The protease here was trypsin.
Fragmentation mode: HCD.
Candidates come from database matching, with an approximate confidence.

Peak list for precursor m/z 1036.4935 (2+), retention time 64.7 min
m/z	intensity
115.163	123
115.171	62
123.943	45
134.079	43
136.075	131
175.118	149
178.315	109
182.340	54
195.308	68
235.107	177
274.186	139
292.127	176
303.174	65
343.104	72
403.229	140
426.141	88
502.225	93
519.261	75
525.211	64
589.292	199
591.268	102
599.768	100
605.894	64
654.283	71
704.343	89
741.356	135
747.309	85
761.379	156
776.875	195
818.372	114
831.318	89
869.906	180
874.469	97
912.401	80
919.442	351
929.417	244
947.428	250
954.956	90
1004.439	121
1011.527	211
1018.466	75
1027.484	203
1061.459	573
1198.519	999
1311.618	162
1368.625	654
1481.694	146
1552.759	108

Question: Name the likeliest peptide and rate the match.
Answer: YAVGEALGIHGWNDADEVR
Chance of being right: 0.99

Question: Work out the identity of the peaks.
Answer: [(175.118, "y1"), (274.186, "y2"), (403.229, "y3"), (589.292, "y5"), (1004.439, "y8"), (1061.459, "y9"), (1198.519, "y10"), (599.768, "y10^2"), (1368.625, "y12"), (1481.694, "y13"), (741.356, "y13^2"), (1552.759, "y14"), (776.875, "y14^2"), (869.906, "y16^2"), (919.442, "y17^2"), (954.956, "y18^2"), (235.107, "b2"), (761.379, "b8"), (874.469, "b9"), (1011.527, "b10"), (502.225, "b5-18"), (1027.484, "prec-18^2"), (136.075, "immonium Y")]

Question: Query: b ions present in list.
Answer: b2, b8, b9 and b10.